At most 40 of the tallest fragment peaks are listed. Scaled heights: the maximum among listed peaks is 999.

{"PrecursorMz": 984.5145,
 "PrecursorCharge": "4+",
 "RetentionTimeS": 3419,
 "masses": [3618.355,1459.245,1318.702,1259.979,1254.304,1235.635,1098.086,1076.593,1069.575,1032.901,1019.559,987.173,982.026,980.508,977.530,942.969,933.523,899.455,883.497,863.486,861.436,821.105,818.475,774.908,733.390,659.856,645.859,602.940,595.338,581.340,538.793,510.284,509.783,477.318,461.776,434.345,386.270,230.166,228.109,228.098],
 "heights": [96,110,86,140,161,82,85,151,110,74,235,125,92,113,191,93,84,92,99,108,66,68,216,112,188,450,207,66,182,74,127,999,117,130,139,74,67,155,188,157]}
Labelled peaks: 230.166 [intact tag] | 477.318 [y2] | 510.284 [b5^2] | 538.793 [b6^2] | 595.338 [b7^2] | 659.856 [b8^2] | 733.390 [b9^2] | 774.908 [b10-H2O^2] | 818.475 [y11^2] | 863.486 [y6] | 899.455 [b13^2] | 933.523 [y13^2] | 942.969 [b14^2] | 977.530 [y7] | 982.026 [y14-NH3^2] | 1019.559 [b5] | 1069.575 [y16^2] | 1076.593 [b6] | 1098.086 [y17^2] | 1235.635 [y20^2] | 1318.702 [b8]
Top hit: (+229.16)-TK(+229.16)SEN(+0.98)GLEFTSSGSANTETTK(+229.16)VNGSLETK(+229.16)
Assignment confidence: probable, 90%
Lower-ranked matches: -
Modifications: a TMT 6/10/11-plex tag on the N-terminus, a TMT 6/10/11-plex tag on K2, deamidation on N5, a TMT 6/10/11-plex tag on K21 and a TMT 6/10/11-plex tag on K29
Elemental formula: C156[13C]16H284N38[15N]4O61
Precursor error: -13.7 ppm
Explained intensity: 65%
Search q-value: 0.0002
Protein: Non-selective voltage-gated ion channel VDAC1 (Vdac1, Q60932)
Residues: 46-74
Neutral mass: 3934.029 Da
Order taken from the database: T1-N5, T10-S12, A15-N16, T17-E18, T19-V22, G24-E27, T28-K29

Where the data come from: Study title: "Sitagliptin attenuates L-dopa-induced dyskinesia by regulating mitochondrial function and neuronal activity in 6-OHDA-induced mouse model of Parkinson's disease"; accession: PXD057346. Sample origin: Mus musculus. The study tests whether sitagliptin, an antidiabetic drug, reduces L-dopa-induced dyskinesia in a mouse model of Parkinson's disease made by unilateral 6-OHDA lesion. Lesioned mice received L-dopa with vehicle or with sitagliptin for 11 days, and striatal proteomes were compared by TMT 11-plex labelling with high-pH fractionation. Conditions of this sample: run type: fraction series; material: striatum; mixed conditions: vehicle + L-dopa and sitagliptin + L-dopa; fraction: fraction 05. Digestion protease: trypsin. Peptides were fragmented with HCD and the spectra were recorded on Orbitrap Exploris 240.